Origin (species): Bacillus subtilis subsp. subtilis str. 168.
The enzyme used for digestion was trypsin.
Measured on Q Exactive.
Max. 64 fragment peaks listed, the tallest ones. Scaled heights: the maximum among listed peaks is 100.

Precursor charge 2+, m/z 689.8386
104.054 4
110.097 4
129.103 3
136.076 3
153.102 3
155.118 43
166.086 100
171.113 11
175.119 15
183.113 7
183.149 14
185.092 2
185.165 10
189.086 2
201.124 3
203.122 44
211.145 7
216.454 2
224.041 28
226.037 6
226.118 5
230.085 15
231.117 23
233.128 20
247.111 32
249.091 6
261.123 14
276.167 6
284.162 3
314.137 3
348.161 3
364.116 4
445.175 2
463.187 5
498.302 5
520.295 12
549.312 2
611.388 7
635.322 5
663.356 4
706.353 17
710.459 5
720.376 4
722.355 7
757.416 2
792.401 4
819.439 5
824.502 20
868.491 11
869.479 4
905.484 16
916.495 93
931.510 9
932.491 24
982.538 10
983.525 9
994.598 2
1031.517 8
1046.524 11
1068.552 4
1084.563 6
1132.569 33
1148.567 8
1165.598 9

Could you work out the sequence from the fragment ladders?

Converting the precursor at m/z 689.8386 (2+) to neutral mass gives 1377.663 Da.

y-ion ladder, read starting at the C-terminus, from H2O plus a proton (19.018):
y1 175.119: +156.101 = R
y2 276.167: +101.048 = T
y4 520.295: +244.128 = possibly F + P, or L/I + M
y5 635.322: +115.027 = D
y6 706.353: +71.031 = A
y7 819.439: +113.086 = L/I
y8 916.495: +97.056 = P
y9 1031.517: +115.022 = D
y10 1132.569: +101.052 = T
From the last y ion up to MH+: 246.10 = possibly M(+15.99) + V

b series, N-terminal residue first, counted from a proton (1.007):
b2 247.111: +246.104 = possibly M(+15.99) + V
b3 348.161: +101.050 = T
b4 463.187: +115.026 = D

Sequence with mass gaps: (246.104 Da)TDPLAD(244.128 Da)TR. Leu and Ile weigh the same, so both are written L.

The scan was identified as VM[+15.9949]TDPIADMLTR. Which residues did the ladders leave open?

VM[+15.9949] accounts for the 246.104 gap (calc. 246.104).
ML accounts for the 244.128 gap (calc. 244.125).
The whole peptide comes to 1377.663 Da, against 1377.663 measured.

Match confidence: 0.99
Peak labels: y1 +R 175.119, y2 +T 276.167, y4 +ML 520.295, y5 +D 635.322, y6 +A 706.353, y7 +I 819.439, y8 +P 916.495, y9 +D 1031.517, y10 +T 1132.569, b2 +VM[+15.9949] 247.111, b3 +T 348.161, b4 +D 463.187, b2-CH4SO 183.113, b3-CH4SO 284.162, b4-H2O 445.175, internal TDP 314.137, internal M[+15.9949]TD 364.116, imm M 104.054